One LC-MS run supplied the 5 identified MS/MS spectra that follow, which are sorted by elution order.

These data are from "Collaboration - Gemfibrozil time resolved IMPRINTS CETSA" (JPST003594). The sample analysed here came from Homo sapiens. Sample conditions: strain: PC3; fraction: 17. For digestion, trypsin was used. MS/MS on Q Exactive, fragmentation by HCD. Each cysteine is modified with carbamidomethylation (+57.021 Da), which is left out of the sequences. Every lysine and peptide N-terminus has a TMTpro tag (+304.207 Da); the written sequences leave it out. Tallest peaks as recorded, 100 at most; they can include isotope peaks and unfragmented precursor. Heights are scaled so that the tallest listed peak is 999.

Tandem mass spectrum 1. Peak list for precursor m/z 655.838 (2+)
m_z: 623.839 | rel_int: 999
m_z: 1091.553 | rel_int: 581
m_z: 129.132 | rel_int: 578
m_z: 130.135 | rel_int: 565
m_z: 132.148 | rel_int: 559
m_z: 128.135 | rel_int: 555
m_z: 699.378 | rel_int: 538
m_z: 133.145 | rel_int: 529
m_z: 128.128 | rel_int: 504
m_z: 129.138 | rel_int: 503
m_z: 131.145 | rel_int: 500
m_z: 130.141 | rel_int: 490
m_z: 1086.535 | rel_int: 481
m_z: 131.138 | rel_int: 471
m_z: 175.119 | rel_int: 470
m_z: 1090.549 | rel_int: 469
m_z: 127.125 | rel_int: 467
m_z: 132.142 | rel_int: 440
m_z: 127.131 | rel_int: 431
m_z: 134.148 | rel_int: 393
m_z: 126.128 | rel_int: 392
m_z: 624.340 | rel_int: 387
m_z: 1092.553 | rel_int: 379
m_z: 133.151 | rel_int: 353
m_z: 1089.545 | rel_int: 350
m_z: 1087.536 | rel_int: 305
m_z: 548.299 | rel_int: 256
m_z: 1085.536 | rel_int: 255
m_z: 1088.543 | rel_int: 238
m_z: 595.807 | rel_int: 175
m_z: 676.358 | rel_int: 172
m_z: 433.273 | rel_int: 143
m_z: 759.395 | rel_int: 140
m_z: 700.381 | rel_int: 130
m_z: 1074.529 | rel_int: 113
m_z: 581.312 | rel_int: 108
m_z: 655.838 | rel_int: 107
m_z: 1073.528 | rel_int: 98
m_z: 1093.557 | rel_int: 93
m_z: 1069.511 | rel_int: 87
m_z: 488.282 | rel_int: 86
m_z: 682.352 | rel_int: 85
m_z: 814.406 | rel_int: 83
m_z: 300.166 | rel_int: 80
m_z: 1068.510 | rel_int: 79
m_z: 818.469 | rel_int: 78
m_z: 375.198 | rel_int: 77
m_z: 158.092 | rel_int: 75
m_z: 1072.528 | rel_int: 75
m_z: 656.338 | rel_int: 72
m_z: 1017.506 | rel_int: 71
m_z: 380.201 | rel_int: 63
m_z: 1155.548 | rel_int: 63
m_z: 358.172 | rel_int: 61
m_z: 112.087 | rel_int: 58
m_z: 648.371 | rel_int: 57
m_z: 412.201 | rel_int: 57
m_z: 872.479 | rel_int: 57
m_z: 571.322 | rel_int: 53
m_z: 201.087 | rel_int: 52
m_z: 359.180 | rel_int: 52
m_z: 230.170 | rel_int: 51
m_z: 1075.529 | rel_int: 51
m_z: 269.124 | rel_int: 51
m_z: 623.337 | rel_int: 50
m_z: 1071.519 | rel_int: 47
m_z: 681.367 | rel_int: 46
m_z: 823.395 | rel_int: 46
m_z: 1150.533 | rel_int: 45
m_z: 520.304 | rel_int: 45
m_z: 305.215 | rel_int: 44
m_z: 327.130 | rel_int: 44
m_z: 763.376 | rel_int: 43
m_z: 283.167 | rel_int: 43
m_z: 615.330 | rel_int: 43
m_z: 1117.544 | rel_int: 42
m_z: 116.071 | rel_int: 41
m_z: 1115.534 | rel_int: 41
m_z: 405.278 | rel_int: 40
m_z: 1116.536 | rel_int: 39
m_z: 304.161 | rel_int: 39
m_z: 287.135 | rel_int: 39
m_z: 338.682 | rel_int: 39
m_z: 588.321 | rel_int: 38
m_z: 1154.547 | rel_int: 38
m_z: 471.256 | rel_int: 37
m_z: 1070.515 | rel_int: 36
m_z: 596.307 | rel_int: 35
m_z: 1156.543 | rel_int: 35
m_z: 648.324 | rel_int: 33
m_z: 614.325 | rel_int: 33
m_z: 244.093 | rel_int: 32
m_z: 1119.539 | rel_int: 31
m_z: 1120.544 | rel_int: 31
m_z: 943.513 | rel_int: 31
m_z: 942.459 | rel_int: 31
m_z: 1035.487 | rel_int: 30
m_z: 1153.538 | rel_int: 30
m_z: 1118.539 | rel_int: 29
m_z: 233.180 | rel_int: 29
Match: QDQM(ox)IAER (confidence 99%)
Calculated mass: 1309.6621 Da
Share of listed intensity explained: 68%
Marked peaks: imm(R-NH3) 112.09 | reporter ion 126.13 | reporter ion 127.13 | reporter ion 127.13 | reporter ion 128.13 | reporter ion 128.14 | reporter ion 129.13 | reporter ion 129.14 | reporter ion 130.14 | reporter ion 130.14 | reporter ion 131.14 | reporter ion 131.15 | reporter ion 132.14 | reporter ion 132.15 | reporter ion 133.15 | reporter ion 133.15 | reporter ion 134.15 | y1-NH3 158.09 | y1 175.12 | y2-NH3 287.14 | y2 304.16 | whole tag 305.22 | y3-NH3 358.17 | y3 375.20 | a1 405.28 | b1 433.27 | y4-NH3 471.26 | y4 488.28 | a2 520.30 | b2 548.30 | y5-CH4SO 571.32 | precursor-CH4SO++ 623.84 | precursor-CH4SO++ iso1 624.34 | precursor++ 655.84 | precursor++ iso1 656.34 | b3 676.36 | y6-CH4SO 699.38 | y6-CH4SO iso1 700.38 | b4-CH4SO 759.40 | y6 763.38 | y7-CH4SO 814.41 | b4 823.40 | b5-CH4SO 872.48 | b6-CH4SO 943.51 | b7-NH3 1119.54 | b7-NH3 iso1 1120.54

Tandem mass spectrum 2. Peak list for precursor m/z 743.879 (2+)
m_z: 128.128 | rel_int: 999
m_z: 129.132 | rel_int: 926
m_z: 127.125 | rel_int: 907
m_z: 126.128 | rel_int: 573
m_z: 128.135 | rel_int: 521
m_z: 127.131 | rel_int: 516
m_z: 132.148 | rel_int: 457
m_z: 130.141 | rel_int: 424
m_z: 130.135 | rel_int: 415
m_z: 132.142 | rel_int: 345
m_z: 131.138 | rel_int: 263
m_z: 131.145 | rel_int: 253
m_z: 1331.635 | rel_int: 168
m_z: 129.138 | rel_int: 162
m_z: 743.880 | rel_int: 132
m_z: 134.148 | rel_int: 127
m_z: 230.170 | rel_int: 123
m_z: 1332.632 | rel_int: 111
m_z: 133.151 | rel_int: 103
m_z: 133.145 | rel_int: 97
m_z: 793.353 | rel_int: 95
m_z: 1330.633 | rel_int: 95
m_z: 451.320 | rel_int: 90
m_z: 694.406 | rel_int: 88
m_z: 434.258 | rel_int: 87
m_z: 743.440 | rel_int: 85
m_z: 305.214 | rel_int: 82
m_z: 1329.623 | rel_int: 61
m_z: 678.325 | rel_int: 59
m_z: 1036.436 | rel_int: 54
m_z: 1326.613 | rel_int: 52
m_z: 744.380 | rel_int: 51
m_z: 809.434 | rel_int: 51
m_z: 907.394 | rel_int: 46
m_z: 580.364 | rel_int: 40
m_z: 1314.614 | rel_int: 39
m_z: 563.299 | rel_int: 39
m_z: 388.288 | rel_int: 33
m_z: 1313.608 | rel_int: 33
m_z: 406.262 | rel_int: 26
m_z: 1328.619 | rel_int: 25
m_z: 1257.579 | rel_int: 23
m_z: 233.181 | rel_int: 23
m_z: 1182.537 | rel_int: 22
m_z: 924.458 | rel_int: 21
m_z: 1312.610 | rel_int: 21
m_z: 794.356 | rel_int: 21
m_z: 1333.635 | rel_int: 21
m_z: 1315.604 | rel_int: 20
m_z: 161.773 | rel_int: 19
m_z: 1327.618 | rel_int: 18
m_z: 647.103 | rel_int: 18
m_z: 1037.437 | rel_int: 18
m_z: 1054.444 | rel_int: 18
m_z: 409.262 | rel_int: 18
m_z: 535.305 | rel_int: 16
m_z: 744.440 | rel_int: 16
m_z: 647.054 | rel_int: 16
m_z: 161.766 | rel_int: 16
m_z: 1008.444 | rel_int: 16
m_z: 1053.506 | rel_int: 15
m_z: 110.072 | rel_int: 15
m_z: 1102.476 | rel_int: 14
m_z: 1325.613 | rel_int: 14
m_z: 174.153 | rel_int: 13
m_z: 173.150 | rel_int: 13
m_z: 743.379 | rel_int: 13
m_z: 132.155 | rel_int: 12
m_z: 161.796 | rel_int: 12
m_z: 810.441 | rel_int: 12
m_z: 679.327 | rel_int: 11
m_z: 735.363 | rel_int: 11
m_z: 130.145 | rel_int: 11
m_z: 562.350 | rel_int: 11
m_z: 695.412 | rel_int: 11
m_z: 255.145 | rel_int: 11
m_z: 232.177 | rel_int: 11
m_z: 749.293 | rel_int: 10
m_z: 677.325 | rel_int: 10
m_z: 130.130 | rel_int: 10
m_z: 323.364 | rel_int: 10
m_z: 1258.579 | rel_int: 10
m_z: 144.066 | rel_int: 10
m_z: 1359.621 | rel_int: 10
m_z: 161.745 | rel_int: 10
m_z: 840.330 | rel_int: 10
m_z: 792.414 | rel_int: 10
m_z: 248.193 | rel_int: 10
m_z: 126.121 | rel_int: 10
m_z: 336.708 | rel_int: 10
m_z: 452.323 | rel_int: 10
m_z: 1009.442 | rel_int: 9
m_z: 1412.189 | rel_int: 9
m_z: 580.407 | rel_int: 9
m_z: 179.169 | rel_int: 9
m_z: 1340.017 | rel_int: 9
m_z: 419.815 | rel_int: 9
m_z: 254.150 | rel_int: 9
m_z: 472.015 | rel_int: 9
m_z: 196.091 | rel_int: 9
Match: EEDDNEK (confidence 99%)
Calculated mass: 1485.7444 Da
Share of listed intensity explained: 86%
Marked peaks: reporter ion 126.12 | reporter ion 126.13 | reporter ion 127.13 | reporter ion 127.13 | reporter ion 128.13 | reporter ion 128.14 | reporter ion 129.13 | reporter ion 129.14 | reporter ion 130.13 | reporter ion 130.14 | reporter ion 130.14 | reporter ion 130.15 | reporter ion 131.14 | reporter ion 131.15 | reporter ion 132.14 | reporter ion 132.15 | reporter ion 133.15 | reporter ion 133.15 | reporter ion 134.15 | whole tag 305.21 | a1 406.26 | b1 434.26 | y1 451.32 | y1 iso1 452.32 | a2 535.31 | y2-H2O 562.35 | b2 563.30 | y2 580.36 | b3 678.33 | b3 iso1 679.33 | y3 694.41 | y3 iso1 695.41 | precursor-NH3++ 735.36 | precursor++ 743.88 | precursor++ iso1 744.38 | y4-NH3 792.41 | b4 793.35 | b4 iso1 794.36 | y4 809.43 | y4 iso1 810.44 | b5 907.39 | y5 924.46 | a6 1008.44 | a6 iso1 1009.44 | b6 1036.44 | b6 iso1 1037.44 | y6 1053.51

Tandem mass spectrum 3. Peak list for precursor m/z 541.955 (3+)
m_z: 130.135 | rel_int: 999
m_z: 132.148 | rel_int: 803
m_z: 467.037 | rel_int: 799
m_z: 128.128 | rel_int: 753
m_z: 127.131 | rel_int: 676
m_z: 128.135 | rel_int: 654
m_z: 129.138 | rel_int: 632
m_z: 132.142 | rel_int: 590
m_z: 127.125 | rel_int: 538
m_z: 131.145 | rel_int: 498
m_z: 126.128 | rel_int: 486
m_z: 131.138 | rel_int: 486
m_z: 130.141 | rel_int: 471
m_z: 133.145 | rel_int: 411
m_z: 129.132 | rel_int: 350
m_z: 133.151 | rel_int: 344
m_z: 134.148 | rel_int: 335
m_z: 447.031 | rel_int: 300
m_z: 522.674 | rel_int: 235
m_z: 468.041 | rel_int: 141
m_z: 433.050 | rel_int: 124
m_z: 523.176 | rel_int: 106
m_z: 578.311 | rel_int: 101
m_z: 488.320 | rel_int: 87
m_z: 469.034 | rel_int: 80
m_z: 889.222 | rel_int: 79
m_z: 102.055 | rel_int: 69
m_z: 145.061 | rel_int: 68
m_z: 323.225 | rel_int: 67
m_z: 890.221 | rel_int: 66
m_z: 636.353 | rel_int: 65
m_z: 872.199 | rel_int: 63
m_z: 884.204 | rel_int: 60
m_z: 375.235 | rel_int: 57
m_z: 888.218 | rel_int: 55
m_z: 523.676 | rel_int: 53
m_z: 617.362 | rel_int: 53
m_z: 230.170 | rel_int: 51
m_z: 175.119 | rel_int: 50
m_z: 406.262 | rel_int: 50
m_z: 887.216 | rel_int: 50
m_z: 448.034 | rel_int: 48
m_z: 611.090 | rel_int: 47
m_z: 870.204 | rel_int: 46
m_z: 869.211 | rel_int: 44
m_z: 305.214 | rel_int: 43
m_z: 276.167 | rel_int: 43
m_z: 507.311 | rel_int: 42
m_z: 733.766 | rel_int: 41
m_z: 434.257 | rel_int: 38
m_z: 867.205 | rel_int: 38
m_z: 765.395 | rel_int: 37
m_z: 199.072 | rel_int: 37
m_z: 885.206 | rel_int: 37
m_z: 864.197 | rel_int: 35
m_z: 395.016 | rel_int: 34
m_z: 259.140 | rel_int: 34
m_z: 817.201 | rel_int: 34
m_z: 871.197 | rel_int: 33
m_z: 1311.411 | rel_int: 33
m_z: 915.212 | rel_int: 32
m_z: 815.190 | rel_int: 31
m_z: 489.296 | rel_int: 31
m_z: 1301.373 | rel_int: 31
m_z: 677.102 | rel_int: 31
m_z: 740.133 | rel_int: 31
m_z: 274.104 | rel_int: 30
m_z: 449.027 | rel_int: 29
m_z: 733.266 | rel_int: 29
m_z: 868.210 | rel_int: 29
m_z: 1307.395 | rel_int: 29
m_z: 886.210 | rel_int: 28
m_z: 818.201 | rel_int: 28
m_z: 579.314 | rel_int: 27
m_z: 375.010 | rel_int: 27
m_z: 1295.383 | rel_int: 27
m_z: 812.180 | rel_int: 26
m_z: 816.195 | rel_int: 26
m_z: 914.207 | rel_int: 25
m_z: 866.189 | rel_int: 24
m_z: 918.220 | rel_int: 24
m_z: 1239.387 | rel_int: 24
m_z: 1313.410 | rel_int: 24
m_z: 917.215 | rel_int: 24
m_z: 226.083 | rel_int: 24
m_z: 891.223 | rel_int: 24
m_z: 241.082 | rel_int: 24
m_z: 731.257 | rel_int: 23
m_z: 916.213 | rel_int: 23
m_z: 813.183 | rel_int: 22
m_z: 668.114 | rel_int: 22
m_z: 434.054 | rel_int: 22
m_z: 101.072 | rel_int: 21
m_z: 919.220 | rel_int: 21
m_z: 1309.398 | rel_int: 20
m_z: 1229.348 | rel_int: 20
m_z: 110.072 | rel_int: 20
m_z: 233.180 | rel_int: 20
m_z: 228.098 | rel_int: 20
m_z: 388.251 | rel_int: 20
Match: TTEENQELVTR (confidence 90%)
Calculated mass: 1622.8436 Da
Share of listed intensity explained: 71%
Marked peaks: imm(Q) 101.07 | imm(E) 102.06 | reporter ion 126.13 | reporter ion 127.13 | reporter ion 127.13 | reporter ion 128.13 | reporter ion 128.14 | reporter ion 129.13 | reporter ion 129.14 | reporter ion 130.14 | reporter ion 130.14 | reporter ion 131.14 | reporter ion 131.15 | reporter ion 132.14 | reporter ion 132.15 | reporter ion 133.15 | reporter ion 133.15 | reporter ion 134.15 | y1 175.12 | y2-NH3 259.14 | y2 276.17 | whole tag 305.21 | y3 375.24 | b1 406.26 | y4 488.32 | b2-H2O 489.30 | b2 507.31 | y5 617.36 | b3 636.35 | b4 765.40

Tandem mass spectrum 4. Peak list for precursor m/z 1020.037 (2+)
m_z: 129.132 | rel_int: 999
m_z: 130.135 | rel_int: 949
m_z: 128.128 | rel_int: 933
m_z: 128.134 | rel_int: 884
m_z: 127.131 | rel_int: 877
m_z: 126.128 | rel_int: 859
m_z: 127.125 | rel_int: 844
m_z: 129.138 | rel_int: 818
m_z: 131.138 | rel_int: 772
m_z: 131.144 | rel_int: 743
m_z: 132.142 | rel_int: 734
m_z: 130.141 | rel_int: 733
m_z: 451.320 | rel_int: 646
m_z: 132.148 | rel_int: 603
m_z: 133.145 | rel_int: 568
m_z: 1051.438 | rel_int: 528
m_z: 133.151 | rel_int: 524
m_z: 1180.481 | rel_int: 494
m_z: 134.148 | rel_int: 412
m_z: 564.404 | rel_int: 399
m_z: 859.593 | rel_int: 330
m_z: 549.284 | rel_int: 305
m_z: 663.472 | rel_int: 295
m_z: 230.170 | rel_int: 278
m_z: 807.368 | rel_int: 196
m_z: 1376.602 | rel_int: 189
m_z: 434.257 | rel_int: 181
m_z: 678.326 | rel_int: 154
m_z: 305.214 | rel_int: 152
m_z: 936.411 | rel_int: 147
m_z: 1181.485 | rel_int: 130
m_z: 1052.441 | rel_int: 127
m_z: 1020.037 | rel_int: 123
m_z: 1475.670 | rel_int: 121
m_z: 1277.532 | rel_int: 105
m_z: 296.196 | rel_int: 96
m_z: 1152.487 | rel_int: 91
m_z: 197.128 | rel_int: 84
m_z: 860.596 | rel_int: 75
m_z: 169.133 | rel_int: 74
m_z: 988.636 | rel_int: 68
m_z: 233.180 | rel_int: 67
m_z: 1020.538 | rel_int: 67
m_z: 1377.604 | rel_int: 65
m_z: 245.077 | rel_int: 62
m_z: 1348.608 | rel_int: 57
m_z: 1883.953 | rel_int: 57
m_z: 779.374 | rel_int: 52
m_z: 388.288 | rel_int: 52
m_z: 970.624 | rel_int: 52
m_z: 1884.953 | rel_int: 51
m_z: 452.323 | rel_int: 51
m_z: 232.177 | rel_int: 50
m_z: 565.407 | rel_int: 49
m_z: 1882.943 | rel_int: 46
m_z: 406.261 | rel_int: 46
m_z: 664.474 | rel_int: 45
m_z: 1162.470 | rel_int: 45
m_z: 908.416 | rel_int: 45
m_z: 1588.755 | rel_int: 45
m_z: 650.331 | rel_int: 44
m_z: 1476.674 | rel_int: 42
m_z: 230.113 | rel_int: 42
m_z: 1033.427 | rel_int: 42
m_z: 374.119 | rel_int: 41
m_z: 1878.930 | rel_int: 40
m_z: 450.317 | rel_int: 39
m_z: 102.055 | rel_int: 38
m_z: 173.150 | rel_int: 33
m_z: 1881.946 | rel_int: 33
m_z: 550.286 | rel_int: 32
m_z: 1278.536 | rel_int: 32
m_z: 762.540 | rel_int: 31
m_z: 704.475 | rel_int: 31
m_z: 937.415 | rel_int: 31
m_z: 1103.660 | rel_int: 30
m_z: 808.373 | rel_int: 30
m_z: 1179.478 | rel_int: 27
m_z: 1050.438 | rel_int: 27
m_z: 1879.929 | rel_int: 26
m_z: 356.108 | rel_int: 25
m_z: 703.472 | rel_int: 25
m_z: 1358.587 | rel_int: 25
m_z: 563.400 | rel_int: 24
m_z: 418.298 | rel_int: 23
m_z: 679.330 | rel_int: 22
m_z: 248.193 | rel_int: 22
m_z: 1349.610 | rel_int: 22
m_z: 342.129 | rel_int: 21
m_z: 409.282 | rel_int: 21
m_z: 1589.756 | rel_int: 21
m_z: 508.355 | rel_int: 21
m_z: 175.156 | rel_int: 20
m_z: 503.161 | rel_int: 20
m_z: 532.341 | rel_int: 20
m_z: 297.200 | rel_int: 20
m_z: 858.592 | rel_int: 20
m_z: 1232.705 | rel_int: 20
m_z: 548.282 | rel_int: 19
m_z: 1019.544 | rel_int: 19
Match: EDEEEDEPVVIK (confidence 99%)
Calculated mass: 2038.0603 Da
Share of listed intensity explained: 94%
Marked peaks: imm(E) 102.06 | reporter ion 126.13 | reporter ion 127.13 | reporter ion 127.13 | reporter ion 128.13 | reporter ion 128.13 | reporter ion 129.13 | reporter ion 129.14 | reporter ion 130.14 | reporter ion 130.14 | reporter ion 131.14 | reporter ion 131.14 | reporter ion 132.14 | reporter ion 132.15 | reporter ion 133.15 | reporter ion 133.15 | reporter ion 134.15 | int. PV-CO 169.13 | int. PV 197.13 | int. DE 245.08 | int. PVV 296.20 | int. PVV iso1 297.20 | whole tag 305.21 | int. DEP 342.13 | int. DEE-H2O 356.11 | int. DEE 374.12 | a1 406.26 | int. PVVI 409.28 | b1 434.26 | y1 451.32 | y1 iso1 452.32 | int. DEEE 503.16 | b2 549.28 | b2 iso1 550.29 | y2 564.40 | y2 iso1 565.41 | a3 650.33 | y3 663.47 | y3 iso1 664.47 | b3 678.33 | b3 iso1 679.33 | y4 762.54 | a4 779.37 | b4 807.37 | b4 iso1 808.37 | y5 859.59 | y5 iso1 860.60 | a5 908.42 | b5 936.41 | b5 iso1 937.42 | y6-H2O 970.62 | y6 988.64 | precursor++ 1020.04 | precursor++ iso1 1020.54 | b6-H2O 1033.43 | b6 1051.44 | b6 iso1 1052.44 | y7 1103.66 | a7 1152.49 | b7-H2O 1162.47 | b7 1180.48 | b7 iso1 1181.49 | y8 1232.71 | b8 1277.53 | b8 iso1 1278.54 | a9 1348.61 | a9 iso1 1349.61 | b9-H2O 1358.59 | b9 1376.60 | b9 iso1 1377.60 | b10 1475.67 | b10 iso1 1476.67 | b11 1588.76 | b11 iso1 1589.76

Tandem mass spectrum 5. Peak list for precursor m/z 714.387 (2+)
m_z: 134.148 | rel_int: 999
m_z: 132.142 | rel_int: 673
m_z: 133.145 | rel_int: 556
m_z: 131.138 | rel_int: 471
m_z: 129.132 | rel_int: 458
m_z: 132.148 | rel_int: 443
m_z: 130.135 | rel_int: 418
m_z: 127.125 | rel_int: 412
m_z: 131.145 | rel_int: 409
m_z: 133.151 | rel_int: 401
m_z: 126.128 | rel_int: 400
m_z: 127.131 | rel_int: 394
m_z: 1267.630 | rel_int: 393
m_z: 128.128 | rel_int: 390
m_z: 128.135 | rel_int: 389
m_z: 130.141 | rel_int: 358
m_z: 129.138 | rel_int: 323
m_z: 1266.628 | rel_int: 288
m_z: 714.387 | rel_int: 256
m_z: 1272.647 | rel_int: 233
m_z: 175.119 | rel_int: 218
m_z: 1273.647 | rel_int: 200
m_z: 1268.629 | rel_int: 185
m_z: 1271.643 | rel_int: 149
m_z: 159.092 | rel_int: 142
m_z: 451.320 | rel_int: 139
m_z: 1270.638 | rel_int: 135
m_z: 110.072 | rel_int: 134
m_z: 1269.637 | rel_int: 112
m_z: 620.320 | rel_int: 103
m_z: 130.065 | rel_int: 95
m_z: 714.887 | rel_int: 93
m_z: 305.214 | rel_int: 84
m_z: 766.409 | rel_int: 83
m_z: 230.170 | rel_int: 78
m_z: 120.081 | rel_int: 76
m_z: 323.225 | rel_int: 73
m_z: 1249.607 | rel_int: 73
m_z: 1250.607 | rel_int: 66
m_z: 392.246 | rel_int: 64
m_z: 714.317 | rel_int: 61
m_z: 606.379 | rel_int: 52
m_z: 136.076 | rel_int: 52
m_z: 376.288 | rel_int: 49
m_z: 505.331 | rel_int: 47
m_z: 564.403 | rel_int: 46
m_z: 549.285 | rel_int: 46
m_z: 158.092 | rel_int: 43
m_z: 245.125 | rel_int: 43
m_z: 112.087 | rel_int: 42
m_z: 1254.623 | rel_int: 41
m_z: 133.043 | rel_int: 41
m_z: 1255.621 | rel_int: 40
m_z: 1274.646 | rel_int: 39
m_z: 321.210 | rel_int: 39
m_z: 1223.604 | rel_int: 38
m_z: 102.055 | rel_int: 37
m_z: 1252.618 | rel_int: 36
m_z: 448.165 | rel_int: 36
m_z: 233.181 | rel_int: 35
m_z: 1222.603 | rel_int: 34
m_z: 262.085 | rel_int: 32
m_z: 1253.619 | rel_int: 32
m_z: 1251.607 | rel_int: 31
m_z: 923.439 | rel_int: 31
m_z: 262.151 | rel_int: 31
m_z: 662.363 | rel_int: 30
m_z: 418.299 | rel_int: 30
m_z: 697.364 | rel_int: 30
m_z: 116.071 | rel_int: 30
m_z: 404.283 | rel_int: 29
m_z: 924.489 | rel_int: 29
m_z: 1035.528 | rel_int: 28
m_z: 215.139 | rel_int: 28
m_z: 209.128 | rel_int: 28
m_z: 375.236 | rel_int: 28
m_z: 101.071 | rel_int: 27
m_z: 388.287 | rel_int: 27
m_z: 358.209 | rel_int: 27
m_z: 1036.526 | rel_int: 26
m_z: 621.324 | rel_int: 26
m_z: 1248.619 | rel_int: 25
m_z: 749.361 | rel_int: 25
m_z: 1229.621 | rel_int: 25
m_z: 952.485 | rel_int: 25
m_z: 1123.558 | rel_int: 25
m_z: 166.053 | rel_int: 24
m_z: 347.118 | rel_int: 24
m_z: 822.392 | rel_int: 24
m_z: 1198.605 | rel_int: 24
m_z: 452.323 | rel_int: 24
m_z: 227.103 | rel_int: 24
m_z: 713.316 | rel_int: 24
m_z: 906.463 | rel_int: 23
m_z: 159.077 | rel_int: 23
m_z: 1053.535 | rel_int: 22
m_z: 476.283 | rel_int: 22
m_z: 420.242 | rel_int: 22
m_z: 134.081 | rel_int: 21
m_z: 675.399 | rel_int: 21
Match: SITCWTLSR (confidence 99%)
Calculated mass: 1426.7563 Da
Share of listed intensity explained: 70%
Marked peaks: imm(R-NH3) 112.09 | reporter ion 126.13 | reporter ion 127.13 | reporter ion 127.13 | reporter ion 128.13 | reporter ion 128.14 | reporter ion 129.13 | reporter ion 129.14 | reporter ion 130.14 | reporter ion 130.14 | reporter ion 131.14 | reporter ion 131.15 | reporter ion 132.14 | reporter ion 132.15 | imm(C(cam)) 133.04 | reporter ion 133.15 | reporter ion 133.15 | reporter ion 134.15 | y1-NH3 158.09 | imm(W) 159.09 | y1 175.12 | y2-NH3 245.13 | y2 262.15 | whole tag 305.21 | y3-NH3 358.21 | y3 375.24 | b1 392.25 | int. TCW 448.17 | y4 476.28 | b2 505.33 | b3 606.38 | y5 662.36 | precursor++ 714.39 | precursor++ iso1 714.89 | b4 766.41 | y6 822.39 | y7 923.44 | a5 924.49 | b5 952.49 | b6-H2O 1035.53 | b6-H2O iso1 1036.53 | b6 1053.54